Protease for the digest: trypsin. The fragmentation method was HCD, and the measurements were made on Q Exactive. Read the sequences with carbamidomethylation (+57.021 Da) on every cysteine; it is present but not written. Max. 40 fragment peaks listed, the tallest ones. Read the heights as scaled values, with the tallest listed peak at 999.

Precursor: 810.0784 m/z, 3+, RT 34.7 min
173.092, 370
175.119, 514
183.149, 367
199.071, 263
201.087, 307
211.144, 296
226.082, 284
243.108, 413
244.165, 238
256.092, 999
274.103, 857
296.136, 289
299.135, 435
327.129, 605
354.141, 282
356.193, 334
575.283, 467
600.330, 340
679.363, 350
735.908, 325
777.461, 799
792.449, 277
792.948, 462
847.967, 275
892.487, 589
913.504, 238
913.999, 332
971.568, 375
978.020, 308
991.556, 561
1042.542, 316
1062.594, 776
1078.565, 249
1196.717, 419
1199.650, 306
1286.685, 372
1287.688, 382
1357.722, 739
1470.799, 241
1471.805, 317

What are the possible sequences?
GDTAEENQLIASHAVDFQLTIR
Assignment confidence: 99%

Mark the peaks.
175.119 -> y1+, 777.461 -> y6+, 892.487 -> y7+, 991.556 -> y8+, 1062.594 -> y9+, 1199.650 -> y10+, 600.330 -> y10++, 1286.685 -> y11+, 1357.722 -> y12+, 679.363 -> y12++, 1470.799 -> y13+, 735.908 -> y13++, 792.449 -> y14++, 913.504 -> y16++, 978.020 -> y17++, 1042.542 -> y18++, 274.103 -> b3+, 847.967 -> y15-NH3++, 256.092 -> b3-H2O+, 327.129 -> b4-H2O+, 173.092 -> internal TA, 201.087 -> internal AE, 243.108 -> internal NQ, 296.136 -> internal ASH, 356.193 -> internal NQL, 792.948 -> y14++ M+1, 913.999 -> y16++ M+1, 1287.688 -> y11+ M+1, 1471.805 -> y13+ M+1

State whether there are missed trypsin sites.
It has none.